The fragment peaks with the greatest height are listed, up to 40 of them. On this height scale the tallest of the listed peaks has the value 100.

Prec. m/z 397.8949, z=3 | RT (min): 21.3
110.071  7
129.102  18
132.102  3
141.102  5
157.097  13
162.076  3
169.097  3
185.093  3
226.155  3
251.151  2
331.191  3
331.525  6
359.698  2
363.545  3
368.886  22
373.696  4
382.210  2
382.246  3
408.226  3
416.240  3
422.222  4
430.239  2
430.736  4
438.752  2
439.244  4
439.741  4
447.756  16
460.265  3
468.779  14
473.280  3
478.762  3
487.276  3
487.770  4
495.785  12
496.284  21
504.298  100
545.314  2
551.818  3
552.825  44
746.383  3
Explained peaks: 504.298 y8^2+, 552.825 y9^2+, 368.886 y9^3+, 468.779 y7^2+, 157.097 a2, 495.785 y8-NH3^2+, 110.071 Imm-H, 141.102 int. PA-CO, 185.093 b2, 169.097 int. PA, 460.265 y7-NH3^2+, 382.246 y3, 132.102 y1, 251.151 int. HL
Best candidate: SPANQRRHLL (near certain)
Mods: none; Molecular formula: C50H86N20O14; Calculated monoisotopic mass: 1190.6632 Da; Share of listed intensity explained: 65%; Protein match: Cyclic AMP-dependent transcription factor ATF-6 alpha (ATF6, P18850); Organism: Homo sapiens; Observed mass: 1190.663 Da

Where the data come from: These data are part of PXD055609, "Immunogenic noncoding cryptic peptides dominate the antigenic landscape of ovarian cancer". Species of origin: Homo sapiens. Sample details: clinical group: metastatic ovarian cancer; extract: HLA class I immunopeptidome. Digestion enzyme: none used. The spectra come from Orbitrap Eclipse, and fragmentation was by HCD.